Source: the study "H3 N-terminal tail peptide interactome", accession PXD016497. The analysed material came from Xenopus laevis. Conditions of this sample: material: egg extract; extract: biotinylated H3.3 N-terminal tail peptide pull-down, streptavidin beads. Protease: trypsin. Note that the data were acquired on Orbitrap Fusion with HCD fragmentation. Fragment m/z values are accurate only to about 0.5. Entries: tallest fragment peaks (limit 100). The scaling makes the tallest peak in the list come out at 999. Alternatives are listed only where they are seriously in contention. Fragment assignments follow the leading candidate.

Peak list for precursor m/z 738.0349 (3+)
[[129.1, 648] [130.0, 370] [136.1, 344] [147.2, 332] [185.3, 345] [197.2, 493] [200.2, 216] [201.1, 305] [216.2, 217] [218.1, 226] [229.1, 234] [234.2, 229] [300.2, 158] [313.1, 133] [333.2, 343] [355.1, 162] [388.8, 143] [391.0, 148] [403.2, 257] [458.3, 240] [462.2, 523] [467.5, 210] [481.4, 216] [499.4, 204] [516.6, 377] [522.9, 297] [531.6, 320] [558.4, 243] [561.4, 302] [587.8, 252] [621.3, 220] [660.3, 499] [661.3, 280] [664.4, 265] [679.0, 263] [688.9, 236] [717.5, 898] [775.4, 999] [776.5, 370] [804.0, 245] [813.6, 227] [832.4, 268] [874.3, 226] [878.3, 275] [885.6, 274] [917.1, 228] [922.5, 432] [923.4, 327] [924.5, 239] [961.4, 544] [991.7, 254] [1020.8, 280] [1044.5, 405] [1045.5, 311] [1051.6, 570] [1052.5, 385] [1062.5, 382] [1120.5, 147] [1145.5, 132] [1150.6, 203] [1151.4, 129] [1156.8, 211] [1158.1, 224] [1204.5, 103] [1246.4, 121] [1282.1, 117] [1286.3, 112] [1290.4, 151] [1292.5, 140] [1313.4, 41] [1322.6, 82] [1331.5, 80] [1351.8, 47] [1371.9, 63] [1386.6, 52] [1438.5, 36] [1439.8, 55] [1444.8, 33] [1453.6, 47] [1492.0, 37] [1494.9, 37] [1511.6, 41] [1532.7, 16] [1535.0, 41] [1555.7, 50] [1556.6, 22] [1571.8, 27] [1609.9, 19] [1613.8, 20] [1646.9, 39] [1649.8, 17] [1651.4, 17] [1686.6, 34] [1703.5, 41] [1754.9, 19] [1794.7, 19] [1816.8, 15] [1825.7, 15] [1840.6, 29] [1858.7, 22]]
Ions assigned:
ion	m/z
y1	147.2
y3	333.2
y4	462.2
y5	561.4
y8	922.5
y9	1051.6
y10	1150.6
b8	832.4
b9	961.4
b9(2+)	481.4
b10	1062.5
b10(2+)	531.6
y1-18	129.1
b10-18	1044.5
b10-18(2+)	522.9
y6 or b6	660.3
y7 or b7	775.4
y8 isotope	923.4
b10-18 isotope	1045.5
y9 isotope	1052.5
y10 isotope	1151.4
ID: FLRSVGDGETVEFDVVEGEK (prob. 90%)
Modified residues: none | Chemical formula: C97H150N24O35 | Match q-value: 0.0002 | Neutral mass: 2211.083 Da | Stretches of unproven order: F1-G8, F13-V15, G18-E19